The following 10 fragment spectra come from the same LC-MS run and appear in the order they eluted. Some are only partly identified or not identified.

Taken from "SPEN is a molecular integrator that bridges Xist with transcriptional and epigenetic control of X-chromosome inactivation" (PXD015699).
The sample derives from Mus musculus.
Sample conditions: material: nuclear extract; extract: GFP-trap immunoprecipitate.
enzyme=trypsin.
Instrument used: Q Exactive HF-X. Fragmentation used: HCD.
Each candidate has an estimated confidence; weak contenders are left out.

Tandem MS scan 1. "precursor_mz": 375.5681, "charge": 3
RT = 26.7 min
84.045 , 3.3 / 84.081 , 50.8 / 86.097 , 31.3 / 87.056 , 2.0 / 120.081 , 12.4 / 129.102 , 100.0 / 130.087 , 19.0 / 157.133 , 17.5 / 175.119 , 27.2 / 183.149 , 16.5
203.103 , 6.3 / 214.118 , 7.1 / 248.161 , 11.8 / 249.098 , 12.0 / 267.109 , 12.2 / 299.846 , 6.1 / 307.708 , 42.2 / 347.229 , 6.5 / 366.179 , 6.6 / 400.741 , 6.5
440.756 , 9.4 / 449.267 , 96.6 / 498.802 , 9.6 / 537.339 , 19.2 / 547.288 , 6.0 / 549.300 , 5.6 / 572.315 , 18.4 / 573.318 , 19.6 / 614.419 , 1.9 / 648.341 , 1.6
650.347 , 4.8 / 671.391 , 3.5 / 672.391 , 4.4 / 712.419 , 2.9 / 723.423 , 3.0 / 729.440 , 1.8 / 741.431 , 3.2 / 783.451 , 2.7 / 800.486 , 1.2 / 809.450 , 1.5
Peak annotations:
y1 175.119
y5 614.419
y5(2+) 307.708
y6 729.440
y7 800.486
y7(2+) 400.741
y8(2+) 449.267
y8(3+) 299.846
y9(2+) 498.802
y6-17 712.419
y7-17 783.451
y8-17(2+) 440.756
Imm-K-17 84.081
Imm-L/I 86.097
Possible peptides:
- KVPADGILRR, confident, 99%
Formula: C49H89N17O13; Explained intensity: 47%; Protein: Lysine-specific demethylase 2B (Kdm2b, Q6P1G2); Species: Mus musculus

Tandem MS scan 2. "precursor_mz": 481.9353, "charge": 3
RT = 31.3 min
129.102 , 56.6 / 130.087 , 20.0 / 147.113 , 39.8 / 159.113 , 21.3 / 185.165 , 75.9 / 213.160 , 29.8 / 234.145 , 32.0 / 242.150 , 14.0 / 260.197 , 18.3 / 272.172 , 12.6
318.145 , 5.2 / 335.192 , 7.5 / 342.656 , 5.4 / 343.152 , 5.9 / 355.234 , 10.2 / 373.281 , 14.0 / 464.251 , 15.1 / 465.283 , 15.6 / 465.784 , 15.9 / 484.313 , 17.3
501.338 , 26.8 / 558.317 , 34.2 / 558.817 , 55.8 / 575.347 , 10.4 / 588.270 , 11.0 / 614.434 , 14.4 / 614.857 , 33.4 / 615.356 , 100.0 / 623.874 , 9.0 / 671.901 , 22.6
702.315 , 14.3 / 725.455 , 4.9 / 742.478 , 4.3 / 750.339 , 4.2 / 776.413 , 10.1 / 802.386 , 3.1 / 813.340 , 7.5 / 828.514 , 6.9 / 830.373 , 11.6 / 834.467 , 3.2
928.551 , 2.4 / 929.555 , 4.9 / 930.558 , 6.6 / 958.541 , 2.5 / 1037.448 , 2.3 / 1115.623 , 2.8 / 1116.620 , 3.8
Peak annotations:
y1 147.113
y2 260.197
y3 373.281
y4 501.338
y6 742.478
b5 588.270
b6 702.315
b7 830.373
y1-18 129.102
y1-17 130.087
y4-17 484.313
y6-17 725.455
b6-18(2+) 342.656
b6-17(2+) 343.152
b7-17 813.340
IQL internal 355.234
Possible peptides:
- QRESSNQIQLLK, confident, 99%
Formula: C60H106N20O21; Explained intensity: 32%; Protein: Kinesin-like protein KIF22 (Kif22, Q3V300); Species: Mus musculus

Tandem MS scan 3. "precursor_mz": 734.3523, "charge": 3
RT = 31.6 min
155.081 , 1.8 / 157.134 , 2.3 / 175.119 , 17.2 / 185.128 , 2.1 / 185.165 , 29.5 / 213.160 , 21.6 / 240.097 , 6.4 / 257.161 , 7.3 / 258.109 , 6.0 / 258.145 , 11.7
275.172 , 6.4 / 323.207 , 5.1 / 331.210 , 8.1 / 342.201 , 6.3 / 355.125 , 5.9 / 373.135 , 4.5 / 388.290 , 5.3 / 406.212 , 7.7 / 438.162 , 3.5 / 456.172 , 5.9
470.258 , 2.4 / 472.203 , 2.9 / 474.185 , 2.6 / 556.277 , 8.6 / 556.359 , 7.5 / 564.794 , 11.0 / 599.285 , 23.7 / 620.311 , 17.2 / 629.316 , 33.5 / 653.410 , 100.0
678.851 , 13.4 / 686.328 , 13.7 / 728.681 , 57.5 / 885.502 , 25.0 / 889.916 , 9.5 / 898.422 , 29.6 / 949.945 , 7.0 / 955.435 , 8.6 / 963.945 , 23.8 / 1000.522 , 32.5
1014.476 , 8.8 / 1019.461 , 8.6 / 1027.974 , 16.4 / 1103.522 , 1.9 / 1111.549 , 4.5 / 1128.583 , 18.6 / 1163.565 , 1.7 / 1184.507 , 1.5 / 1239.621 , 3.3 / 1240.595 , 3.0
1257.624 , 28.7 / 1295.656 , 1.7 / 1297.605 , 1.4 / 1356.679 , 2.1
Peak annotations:
y2 275.172
y3 406.212
b2 258.109
b14(2+) 898.422
b15(2+) 963.945
b16(2+) 1027.974
y2-18 257.161
y2-17 258.145
b2-18 240.097
b14-17(2+) 889.916
b15-17(2+) 955.435
b16-17(2+) 1019.461
precursor-17(3+) 728.681
Possible peptides:
- QEELRRMEELHSQEMQK, probable, 90%
Formula: C89H149N29O32S2; Explained intensity: 29%; Protein: Splicing factor, proline- and glutamine-rich (Sfpq, Q8VIJ6); Species: Mus musculus

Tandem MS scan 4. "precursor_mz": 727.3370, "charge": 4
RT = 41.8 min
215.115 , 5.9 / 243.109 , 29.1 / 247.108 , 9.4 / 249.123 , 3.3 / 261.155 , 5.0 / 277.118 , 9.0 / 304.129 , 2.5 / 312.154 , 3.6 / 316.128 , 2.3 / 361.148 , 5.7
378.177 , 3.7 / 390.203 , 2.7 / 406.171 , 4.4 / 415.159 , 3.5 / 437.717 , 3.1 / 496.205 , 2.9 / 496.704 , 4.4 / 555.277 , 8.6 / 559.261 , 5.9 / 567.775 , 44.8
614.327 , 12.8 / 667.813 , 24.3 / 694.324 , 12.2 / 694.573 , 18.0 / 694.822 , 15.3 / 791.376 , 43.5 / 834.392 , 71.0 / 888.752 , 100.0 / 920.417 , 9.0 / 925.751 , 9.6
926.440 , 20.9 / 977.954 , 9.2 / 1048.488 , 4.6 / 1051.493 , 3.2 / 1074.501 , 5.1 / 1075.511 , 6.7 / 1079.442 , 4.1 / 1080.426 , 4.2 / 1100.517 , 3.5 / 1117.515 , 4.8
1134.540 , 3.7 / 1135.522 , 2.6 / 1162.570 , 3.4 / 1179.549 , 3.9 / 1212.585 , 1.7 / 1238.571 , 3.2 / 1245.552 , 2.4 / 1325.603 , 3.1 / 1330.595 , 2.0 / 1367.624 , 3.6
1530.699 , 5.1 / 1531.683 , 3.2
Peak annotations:
y6(2+) 437.717
y8 1134.540
y8(2+) 567.775
y10(2+) 667.813
y15(2+) 977.954
y18(3+) 791.376
y19(3+) 834.392
y20(3+) 888.752
b3 243.109
b4 406.171
b9 1051.493
b10 1179.549
y8-17 1117.515
y8-17(2+) 559.261
a3 215.115
a4 378.177
Possible peptides:
- GGQYENFRVQYTEAEPYHNYRER, probable, 90%
Formula: C128H180N38O41; Explained intensity: 62%; Protein: Zinc finger CCCH domain-containing protein 18 (Zc3h18, Q0P678); Species: Mus musculus

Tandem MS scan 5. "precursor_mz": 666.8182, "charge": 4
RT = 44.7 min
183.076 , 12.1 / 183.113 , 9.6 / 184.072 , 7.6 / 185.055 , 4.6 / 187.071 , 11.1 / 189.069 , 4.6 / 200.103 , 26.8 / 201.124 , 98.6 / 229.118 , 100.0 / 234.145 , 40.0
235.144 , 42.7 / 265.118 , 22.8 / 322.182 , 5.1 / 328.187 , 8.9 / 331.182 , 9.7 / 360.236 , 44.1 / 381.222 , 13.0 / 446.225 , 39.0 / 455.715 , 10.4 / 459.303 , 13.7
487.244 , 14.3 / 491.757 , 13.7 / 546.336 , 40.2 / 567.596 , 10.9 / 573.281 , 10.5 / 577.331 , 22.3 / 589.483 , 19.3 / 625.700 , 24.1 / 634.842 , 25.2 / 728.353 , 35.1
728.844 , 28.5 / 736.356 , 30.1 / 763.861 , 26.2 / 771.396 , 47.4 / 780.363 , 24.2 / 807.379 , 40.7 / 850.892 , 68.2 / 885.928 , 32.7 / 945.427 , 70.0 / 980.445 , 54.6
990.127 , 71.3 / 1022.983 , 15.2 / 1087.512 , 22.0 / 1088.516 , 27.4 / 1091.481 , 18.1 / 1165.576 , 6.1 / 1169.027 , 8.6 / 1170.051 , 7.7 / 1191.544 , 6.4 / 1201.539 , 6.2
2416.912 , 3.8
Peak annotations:
y2 234.145
y4 446.225
y9(2+) 487.244
y10 1088.516
y18(2+) 1022.983
y19(2+) 1087.512
y20(2+) 1169.027
b2 229.118
b3 328.187
b13-17(2+) 780.363
a2 201.124
Possible peptides:
- VEVYEDDQDNKIKDPDLTTPDSK, probable, 90%
Formula: C113H178N28O46; Explained intensity: 29%; Protein: Cytoskeleton-associated protein 2 (Ckap2, Q3V1H1); Species: Mus musculus

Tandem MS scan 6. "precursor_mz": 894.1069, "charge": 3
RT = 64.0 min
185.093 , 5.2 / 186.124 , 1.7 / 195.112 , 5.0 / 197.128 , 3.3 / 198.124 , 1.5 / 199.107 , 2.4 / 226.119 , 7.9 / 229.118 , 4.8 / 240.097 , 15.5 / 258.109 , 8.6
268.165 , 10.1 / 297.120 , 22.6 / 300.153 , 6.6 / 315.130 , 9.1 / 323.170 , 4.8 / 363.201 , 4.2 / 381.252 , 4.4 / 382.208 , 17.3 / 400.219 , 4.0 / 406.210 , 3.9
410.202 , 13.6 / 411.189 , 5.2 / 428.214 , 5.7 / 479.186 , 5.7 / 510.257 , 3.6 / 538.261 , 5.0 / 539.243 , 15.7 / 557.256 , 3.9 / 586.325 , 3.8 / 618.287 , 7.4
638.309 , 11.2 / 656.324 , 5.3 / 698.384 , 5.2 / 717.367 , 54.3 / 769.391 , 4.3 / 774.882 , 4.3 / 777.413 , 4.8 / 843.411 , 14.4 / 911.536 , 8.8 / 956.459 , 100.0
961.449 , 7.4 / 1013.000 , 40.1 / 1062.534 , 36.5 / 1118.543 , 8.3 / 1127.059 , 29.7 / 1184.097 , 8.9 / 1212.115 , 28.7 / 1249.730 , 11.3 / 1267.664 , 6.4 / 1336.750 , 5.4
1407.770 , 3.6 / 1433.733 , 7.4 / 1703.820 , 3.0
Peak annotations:
y11 1433.733
y11(2+) 717.367
y12(2+) 774.882
y13(2+) 843.411
y15(2+) 956.459
y16(2+) 1013.000
y17(2+) 1062.534
y18(2+) 1127.059
y20(2+) 1212.115
b2 258.109
b3 315.130
b4 428.214
b5 557.256
b6 656.324
y18-17(2+) 1118.543
b2-18 240.097
b3-18 297.120
b4-18 410.202
b4-17 411.189
b5-18 539.243
b6-18 638.309
a4 400.219
EV internal 229.118
GLE internal 300.153
PEHD internal 479.186
Possible peptides:
- EQGLEVLPEHDPIRDQSWYVNR, probable, 90%
Formula: C118H178N34O38; Explained intensity: 74%; Protein: Probable JmjC domain-containing histone demethylation protein 2C (Jmjd1c, Q69ZK6); Species: Mus musculus

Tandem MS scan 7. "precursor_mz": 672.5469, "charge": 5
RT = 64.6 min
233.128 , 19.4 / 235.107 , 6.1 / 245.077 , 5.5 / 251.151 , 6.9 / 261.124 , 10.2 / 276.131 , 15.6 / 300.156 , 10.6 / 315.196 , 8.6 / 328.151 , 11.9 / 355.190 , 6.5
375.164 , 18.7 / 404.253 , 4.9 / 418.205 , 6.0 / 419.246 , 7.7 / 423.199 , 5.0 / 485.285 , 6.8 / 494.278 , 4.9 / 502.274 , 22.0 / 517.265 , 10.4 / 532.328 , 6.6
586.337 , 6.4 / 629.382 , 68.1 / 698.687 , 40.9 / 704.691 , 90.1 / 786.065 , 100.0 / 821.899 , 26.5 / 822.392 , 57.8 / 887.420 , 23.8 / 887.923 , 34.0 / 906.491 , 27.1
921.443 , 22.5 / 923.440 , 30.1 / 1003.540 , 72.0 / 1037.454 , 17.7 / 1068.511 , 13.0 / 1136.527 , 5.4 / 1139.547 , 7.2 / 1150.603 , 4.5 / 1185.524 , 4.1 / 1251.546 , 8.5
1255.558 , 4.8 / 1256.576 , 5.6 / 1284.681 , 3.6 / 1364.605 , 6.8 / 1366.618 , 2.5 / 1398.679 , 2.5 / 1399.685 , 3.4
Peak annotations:
y3 419.246
y4 532.328
y5 629.382
y5(2+) 315.196
y7 906.491
y8 1003.540
y8(2+) 502.274
y9 1150.603
b19(3+) 704.691
b21(3+) 786.065
PY-28 internal 233.128
ED internal 245.077
PY internal 261.124
PYN internal 375.164
LTNR internal 485.285
Possible peptides:
- RTPLTNRVWEDRPSSAGSTPFPYNPLIMR, probable, 90%
Formula: C149H232N44O43S; Explained intensity: 53%; Protein: Nuclear receptor corepressor 2 (Ncor2, Q9WU42); Species: Mus musculus

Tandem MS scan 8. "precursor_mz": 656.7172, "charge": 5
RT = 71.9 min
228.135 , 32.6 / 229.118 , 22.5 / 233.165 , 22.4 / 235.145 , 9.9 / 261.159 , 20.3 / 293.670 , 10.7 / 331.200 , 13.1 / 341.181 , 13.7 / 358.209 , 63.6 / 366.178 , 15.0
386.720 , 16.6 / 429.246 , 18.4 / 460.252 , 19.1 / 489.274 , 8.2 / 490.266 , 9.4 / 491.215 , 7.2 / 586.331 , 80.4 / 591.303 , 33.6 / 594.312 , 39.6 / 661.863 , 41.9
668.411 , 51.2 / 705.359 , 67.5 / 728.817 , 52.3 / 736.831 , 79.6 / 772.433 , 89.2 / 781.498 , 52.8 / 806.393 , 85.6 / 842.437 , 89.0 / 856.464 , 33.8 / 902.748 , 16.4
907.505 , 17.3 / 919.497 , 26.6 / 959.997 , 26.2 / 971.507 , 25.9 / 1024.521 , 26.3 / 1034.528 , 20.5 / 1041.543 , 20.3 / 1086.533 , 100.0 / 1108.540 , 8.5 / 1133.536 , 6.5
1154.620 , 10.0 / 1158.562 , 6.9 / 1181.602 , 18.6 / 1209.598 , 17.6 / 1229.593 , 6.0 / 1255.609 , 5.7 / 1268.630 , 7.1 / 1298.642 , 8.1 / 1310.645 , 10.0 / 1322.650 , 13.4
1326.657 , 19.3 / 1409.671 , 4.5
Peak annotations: no assignments
Possible peptides: unidentified

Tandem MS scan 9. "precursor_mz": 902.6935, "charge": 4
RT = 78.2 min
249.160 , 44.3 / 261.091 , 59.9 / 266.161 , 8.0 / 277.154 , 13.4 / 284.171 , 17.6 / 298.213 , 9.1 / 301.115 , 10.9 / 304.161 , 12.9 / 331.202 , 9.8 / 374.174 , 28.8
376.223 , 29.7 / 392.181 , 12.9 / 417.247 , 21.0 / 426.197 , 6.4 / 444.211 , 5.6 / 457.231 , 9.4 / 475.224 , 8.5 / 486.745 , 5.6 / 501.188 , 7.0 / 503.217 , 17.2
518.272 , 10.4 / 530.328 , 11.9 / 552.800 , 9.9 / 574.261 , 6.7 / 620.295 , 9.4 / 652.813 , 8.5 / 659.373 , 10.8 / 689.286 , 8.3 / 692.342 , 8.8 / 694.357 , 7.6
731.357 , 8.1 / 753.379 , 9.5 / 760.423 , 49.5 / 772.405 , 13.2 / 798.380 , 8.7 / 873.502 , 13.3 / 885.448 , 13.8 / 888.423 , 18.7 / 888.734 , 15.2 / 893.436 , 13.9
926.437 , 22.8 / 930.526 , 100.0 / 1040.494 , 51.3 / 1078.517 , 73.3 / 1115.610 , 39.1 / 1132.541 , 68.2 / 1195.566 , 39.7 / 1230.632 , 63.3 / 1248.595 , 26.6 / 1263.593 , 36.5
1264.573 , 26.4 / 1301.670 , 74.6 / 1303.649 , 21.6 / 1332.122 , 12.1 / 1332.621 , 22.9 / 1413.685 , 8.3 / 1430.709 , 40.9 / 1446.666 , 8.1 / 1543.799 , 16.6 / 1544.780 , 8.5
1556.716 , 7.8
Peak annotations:
y2 284.171
y4 518.272
y9(2+) 552.800
y22(2+) 1263.593
y23(2+) 1332.122
y23(3+) 888.423
y27(3+) 1040.494
y29(3+) 1132.541
b3 376.223
y2-18 266.161
y11-17 1303.649
y15-17(2+) 893.436
b13-18 1430.709
YID internal 392.181
IDID internal 457.231
y23(2+) isotope 1332.621
Possible peptides:
- VLYIDIDIHHGDGVEEAFYTTDRVMTVSFHK, probable, 90%
Formula: C163H243N41O50S; Explained intensity: 28%

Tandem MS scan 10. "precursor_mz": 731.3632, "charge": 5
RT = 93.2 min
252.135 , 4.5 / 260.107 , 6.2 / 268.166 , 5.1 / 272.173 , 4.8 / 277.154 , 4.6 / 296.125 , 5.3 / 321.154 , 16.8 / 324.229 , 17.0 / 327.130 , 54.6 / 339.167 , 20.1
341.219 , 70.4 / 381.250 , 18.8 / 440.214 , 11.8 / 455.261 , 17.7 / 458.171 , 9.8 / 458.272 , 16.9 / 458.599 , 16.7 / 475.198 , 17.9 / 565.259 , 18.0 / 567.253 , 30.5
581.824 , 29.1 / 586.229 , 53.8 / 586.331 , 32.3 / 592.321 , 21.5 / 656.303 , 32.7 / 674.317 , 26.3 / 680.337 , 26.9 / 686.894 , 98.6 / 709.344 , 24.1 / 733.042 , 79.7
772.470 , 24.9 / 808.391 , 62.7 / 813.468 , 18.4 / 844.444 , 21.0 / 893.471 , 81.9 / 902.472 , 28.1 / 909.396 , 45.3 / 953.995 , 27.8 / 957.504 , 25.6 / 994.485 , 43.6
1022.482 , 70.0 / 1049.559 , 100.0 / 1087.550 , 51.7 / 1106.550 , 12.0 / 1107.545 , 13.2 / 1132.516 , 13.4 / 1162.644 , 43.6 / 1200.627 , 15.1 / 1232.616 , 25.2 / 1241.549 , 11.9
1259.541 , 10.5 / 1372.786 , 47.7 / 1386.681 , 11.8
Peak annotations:
y3 341.219
y4 455.261
y5 592.321
y8 893.471
y10 1049.559
y11 1162.644
y11(2+) 581.824
y13 1372.786
y13(2+) 686.894
b7 674.317
b12 1259.541
b7-18 656.303
PGP internal 252.135
GLP internal 268.166
LPL internal 324.229
PND internal 327.130
PGPS internal 339.167
GLPL internal 381.250
LPND internal 440.214
PNDM internal 458.171
PGPSPE internal 565.259
PNDMQ internal 586.229
Possible peptides:
- DLMGGSLPNDMQPGPSPESEAGLPLLGVGMIHNPPK, probable, 90%
Formula: C158H254N42O51S3; Explained intensity: 50%; Protein: Sal-like protein 4 (Sall4, Q8BX22); Species: Mus musculus